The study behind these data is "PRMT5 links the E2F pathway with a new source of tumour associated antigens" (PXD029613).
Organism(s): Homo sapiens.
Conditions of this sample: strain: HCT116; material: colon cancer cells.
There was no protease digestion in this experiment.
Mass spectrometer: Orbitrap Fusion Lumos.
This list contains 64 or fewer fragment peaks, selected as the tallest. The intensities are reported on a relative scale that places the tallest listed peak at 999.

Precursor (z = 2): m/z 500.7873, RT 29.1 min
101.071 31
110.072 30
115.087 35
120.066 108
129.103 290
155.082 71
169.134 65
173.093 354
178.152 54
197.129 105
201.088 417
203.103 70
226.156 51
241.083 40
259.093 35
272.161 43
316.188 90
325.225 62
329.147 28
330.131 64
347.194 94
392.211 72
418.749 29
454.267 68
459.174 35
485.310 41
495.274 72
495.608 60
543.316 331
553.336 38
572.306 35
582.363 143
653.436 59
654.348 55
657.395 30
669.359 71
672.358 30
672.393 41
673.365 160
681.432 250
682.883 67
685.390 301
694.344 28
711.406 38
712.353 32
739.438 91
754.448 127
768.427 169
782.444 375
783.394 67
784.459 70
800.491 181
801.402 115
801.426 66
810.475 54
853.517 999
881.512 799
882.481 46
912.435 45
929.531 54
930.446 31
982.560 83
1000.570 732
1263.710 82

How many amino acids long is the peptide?
It contains 9 residues.

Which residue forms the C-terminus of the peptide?
Threonine (T)

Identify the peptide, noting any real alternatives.
1. AEKKDLPVT (0.99)

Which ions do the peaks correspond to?
y1 = 120.066, a2 = 173.093, b2 = 201.088, y3 = 316.188, int. KDLP = 454.267, int. KKDL = 485.310, b5 = 572.306, a6 = 657.395, y6 = 672.393, b6 = 685.390, a7 = 754.448, b7 = 782.444, y7 = 800.491, a8 = 853.517, b8 = 881.512, y8 = 929.531, precursor = 1000.570

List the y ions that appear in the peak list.
y1, y3, y6, y7 and y8.

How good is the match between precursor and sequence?
The deviation from the calculated m/z of 500.7873 is 0.0 ppm.